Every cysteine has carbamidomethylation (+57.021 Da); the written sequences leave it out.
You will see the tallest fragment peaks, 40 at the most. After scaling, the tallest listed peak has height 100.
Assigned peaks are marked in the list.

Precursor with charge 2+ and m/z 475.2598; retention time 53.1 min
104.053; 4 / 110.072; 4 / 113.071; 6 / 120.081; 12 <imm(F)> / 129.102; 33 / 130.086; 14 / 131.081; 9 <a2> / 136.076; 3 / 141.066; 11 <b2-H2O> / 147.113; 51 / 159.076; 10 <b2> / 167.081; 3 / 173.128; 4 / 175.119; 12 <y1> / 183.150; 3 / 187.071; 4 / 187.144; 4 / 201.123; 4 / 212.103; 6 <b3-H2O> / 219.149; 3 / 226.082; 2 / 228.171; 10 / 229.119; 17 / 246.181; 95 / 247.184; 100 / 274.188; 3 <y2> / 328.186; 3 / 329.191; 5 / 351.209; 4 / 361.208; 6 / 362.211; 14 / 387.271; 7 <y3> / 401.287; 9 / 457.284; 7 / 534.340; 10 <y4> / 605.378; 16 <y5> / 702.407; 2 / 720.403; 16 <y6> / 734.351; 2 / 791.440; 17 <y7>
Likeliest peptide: GTADAFIVR
ID confidence: very strong
Modifications: none
Formula: C42H68N12O13
Theoretical neutral mass: 948.5029 Da
Precursor mass error: +2.3 ppm
Explained intensity: 24%
Bonds covered: 7 of 8
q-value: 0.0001
Source protein: Cation-independent mannose-6-phosphate receptor (IGF2R, P11717)
Residues: 1031-1039
Species: Homo sapiens
Order taken from the database: G1-T2

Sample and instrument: Sample from Homo sapiens. The protein sample was treated with trypsin for digestion. For these measurements the instrument was Q Exactive Plus and fragmentation was done by HCD.